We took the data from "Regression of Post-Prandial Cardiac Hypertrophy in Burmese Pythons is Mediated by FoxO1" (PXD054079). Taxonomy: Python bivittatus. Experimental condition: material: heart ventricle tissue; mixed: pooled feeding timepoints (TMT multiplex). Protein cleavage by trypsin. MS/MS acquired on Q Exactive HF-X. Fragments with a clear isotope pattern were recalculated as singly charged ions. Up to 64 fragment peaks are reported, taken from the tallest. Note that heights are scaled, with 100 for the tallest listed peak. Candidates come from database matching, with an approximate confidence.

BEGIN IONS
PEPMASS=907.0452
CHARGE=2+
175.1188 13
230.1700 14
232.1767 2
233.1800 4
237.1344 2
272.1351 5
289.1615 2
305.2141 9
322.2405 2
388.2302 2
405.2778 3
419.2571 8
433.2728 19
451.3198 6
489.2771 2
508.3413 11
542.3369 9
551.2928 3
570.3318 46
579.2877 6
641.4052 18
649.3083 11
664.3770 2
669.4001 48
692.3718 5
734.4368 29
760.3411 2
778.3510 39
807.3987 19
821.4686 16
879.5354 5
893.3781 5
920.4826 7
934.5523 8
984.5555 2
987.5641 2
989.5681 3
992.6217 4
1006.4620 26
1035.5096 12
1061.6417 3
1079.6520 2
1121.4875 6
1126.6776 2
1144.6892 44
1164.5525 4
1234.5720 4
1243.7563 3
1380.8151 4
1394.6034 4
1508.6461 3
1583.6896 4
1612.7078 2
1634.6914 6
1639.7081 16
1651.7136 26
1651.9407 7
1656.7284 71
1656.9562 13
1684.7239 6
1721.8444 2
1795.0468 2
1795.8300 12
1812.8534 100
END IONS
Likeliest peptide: [TMTpro]-QHVPILSPEGK[TMTpro] [0.99]
PTMs: a TMTpro tag on the N-terminus and a TMTpro tag on K11 | Elemental formula: C70[13C]14H139N17[15N]4O22 | Precursor mass error: +0.2 ppm | Matched intensity: 37% | Protein match: Aminomethyltransferase (AMT, A0A9F2KW34) | Taxon: Python bivittatus | Precursor neutral mass: 1812.076 Da
Ion assignments:
b3	669.4001
b2	570.3318
y8	1144.6892
y4	734.4368
b1	433.2728
a3	641.4052
y5	821.4686
y2	508.3413
a2	542.3369
tag ion	305.2141
y6	934.5523
y1	451.3198
b5	879.5354
b6	992.6217
y10	1380.8151
y9	1243.7563
b7-H2O	1061.6417
a1	405.2778
y8-H2O	1126.6776
b7	1079.6520